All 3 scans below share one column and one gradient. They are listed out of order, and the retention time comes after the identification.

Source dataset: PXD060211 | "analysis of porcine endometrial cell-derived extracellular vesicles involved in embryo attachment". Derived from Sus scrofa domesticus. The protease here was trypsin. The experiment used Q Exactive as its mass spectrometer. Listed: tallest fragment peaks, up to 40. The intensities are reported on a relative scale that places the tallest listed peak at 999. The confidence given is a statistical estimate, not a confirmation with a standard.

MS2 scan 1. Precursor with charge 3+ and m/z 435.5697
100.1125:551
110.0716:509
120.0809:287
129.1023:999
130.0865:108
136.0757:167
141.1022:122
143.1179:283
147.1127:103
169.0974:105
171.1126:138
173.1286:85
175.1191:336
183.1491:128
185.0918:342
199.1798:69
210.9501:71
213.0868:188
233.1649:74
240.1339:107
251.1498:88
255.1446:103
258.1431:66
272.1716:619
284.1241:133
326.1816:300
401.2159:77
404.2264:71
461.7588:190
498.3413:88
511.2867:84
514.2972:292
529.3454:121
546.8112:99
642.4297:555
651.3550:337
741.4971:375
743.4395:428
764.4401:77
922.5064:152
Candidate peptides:
  DPAVSALHIEPR - near certain
Peak assignments: y_1 = 175.1191 | y_2 = 272.1716 | y_3 = 401.2159 | y_4 = 514.2972 | y_5 = 651.3550 | y_5(2+) = 326.1816 | y_6 = 764.4401 | y_8 = 922.5064 | y_8(2+) = 461.7588 | y_10(2+) = 546.8112 | b_2 = 213.0868 | b_3 = 284.1241 | y_2-NH3 = 255.1446 | a_2 = 185.0918 | int PA-CO = 141.1022 | int AV-CO = 143.1179 | int PA = 169.0974 | int AV = 171.1126 | int AVS-H2O = 240.1339 | int LH = 251.1498 | int AVS = 258.1431 | Imm-H = 110.0716
tR = 45.7 min

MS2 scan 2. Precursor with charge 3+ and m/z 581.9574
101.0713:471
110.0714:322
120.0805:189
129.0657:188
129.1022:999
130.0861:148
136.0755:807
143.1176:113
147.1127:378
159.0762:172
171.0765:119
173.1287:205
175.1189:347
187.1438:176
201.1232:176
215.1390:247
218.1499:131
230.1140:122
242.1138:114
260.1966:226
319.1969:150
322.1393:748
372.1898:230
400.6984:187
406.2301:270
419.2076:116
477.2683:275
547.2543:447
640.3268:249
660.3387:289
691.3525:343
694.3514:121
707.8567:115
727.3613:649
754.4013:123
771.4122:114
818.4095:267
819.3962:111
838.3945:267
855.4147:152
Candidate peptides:
  KM(+15.99)VGDITGAQSYASTAK - near certain
Peak assignments: y_1 = 147.1127 | y_2 = 218.1499 | y_3 = 319.1969 | y_4 = 406.2301 | y_5 = 477.2683 | y_6 = 640.3268 | y_7 = 727.3613 | y_8 = 855.4147 | b_5 = 547.2543 | b_6 = 660.3387 | b_8 = 818.4095 | y_1-H2O = 129.1022 | y_1-NH3 = 130.0861 | y_2-NH3 = 201.1232 | y_8-NH3 = 838.3945 | y_8-H2O(2+) = 419.2076 | b_7-H2O(2+) = 372.1898 | b_8-H2O(2+) = 400.6984 | int GA = 129.0657 | int TG = 159.0762 | int IT-CO = 187.1438 | int IT = 215.1390 | int TGA = 230.1140 | int SYA = 322.1393 | Imm-Q = 101.0713 | Imm-Y = 136.0755
tR = 33.6 min

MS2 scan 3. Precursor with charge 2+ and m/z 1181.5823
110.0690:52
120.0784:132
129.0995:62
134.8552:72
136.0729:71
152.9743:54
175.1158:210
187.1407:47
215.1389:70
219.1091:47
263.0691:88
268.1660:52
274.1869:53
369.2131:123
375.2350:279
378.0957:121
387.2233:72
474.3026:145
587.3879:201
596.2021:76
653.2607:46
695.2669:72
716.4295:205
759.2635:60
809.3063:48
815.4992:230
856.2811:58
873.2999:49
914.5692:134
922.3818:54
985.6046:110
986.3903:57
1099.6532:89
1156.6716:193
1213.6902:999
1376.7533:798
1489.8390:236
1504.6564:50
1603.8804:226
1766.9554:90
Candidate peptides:
  FADDM(+15.99)YNLYGGNAVVELVTVR - very likely
Peak assignments: y_1 = 175.1158 | y_2 = 274.1869 | y_3 = 375.2350 | y_4 = 474.3026 | y_5 = 587.3879 | y_6 = 716.4295 | y_7 = 815.4992 | y_8 = 914.5692 | y_9 = 985.6046 | y_10 = 1099.6532 | y_11 = 1156.6716 | y_12 = 1213.6902 | y_13 = 1376.7533 | y_14 = 1489.8390 | y_15 = 1603.8804 | y_16 = 1766.9554 | b_2 = 219.1091 | b_5 = 596.2021 | b_6 = 759.2635 | b_7 = 873.2999 | b_8 = 986.3903 | b_6-CH4SO = 695.2669 | b_7-CH4SO = 809.3063 | b_7-NH3 = 856.2811 | int DM(+15.99) = 263.0691 | int DDM(+15.99) = 378.0957 | Imm-F = 120.0784 | Imm-Y = 136.0729
tR = 78.8 min